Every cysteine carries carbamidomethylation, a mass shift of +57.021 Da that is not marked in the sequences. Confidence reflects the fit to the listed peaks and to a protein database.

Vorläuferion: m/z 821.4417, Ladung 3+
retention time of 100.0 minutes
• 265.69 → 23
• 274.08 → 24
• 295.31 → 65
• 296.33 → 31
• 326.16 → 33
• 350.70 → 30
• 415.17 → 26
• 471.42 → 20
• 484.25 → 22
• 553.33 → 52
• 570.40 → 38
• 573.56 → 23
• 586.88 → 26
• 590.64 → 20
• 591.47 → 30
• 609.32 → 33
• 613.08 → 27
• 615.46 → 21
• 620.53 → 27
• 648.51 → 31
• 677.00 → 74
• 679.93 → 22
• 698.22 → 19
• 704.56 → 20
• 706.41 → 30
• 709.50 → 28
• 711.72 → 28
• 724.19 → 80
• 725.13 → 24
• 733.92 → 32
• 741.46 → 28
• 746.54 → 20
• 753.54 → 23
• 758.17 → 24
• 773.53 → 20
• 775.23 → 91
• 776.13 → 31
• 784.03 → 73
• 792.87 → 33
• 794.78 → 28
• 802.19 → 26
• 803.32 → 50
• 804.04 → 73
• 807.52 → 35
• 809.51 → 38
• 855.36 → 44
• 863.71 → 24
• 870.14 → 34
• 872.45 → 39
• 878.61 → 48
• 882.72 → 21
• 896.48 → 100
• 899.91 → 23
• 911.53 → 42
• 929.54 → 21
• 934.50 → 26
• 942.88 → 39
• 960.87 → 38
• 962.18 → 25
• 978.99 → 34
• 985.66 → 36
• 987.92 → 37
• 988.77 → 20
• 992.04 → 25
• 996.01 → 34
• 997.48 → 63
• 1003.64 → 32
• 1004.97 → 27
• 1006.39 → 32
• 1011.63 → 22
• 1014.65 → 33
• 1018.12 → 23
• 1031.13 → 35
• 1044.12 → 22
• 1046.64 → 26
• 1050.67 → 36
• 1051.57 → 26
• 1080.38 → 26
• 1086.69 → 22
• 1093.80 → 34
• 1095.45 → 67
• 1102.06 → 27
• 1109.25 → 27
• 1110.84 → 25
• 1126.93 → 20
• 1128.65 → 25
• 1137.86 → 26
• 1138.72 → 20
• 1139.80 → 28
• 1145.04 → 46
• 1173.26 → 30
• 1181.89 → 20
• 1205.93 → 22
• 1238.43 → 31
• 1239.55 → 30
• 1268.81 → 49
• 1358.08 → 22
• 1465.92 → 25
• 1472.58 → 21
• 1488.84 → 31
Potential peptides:
#1 TALNAVGGDLVDILLTATDSTFVR 99%
Chemical formula: C108H180N28O37
Calculated monoisotopic mass: 2461.3064 Da
Precursor mass error: -1.3 ppm
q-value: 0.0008
Source protein: Lipoprotein (MXAN_7039, Q1CWS1)
Protein positions: 839-862
Order not shown by the fragments: T1-A5, G7-V11, D12-I13, A17-T18, S20-F22, V23-R24
Marked peaks: [(274.08, "y(2)"), (471.42, "b(5)"), (570.40, "b(6)"), (609.32, "y(5)"), (620.53, "b(13)²⁺"), (677.00, "b(14)²⁺"), (724.19, "y(6)"), (725.13, "y(6)+i"), (784.03, "b(16)²⁺"), (870.14, "b(18)²⁺"), (896.48, "y(8)"), (962.18, "b(20)-H2O²⁺"), (997.48, "y(9)"), (1011.63, "b(11)"), (1095.45, "b(22)²⁺"), (1465.92, "b(15)")]

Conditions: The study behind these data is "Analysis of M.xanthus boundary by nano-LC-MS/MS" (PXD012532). Species sampled: Myxococcus xanthus DK 1622. Experimental condition: strain: DK1622; material: colony cells from interaction zone; medium: CTT agar (1.5%); pairing: wild type with wild type (non-boundary); genotype: wild type. Digestion protease: trypsin. MS2 spectra: CID, acquired on LTQ Orbitrap Velos. Fragment masses are of low resolution, good to about 0.5 m/z.